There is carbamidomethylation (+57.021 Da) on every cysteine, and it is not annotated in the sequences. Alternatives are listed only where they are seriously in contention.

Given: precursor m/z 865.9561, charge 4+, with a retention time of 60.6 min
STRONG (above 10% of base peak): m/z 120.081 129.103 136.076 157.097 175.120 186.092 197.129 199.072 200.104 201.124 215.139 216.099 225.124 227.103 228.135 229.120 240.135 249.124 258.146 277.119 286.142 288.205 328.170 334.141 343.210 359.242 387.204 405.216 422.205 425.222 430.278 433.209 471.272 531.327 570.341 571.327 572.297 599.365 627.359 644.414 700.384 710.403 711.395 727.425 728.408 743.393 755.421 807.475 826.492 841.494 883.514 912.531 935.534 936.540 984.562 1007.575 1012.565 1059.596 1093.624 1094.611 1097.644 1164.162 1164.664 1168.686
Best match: FEGVELNTDEPPMVFKAQLFALTGVQPARQK
Match confidence: 90%
Calculated mass: 3459.7861 Da
Share of listed intensity explained: 44%
Bonds covered: 11 of 30
Protein's organism: Homo sapiens
Precursor neutral mass: 3459.795 Da
Order not shown by the fragments: F1-E2, E5-E10, P11-F20, P27-K31
Identified fragments: imm. F 120.081; y1-H2O 129.103; a2 249.124; y2-NH3 258.146; b2 277.119; int. EGV 286.142; int. PMV 328.170; b3 334.141; a4 405.216; int. PPMV 425.222; b4 433.209; y5 599.365; int. PPMVFK 700.384; y6-NH3 710.403; y6 727.425; y7 826.492; y8 883.514; y9 984.562; y10 1097.644; y21 2+ 1164.162; y21 2+ iso1 1164.664; y11 1168.686

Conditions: Sample organism: Homo sapiens. Protease used: trypsin. Fragmentation method: HCD.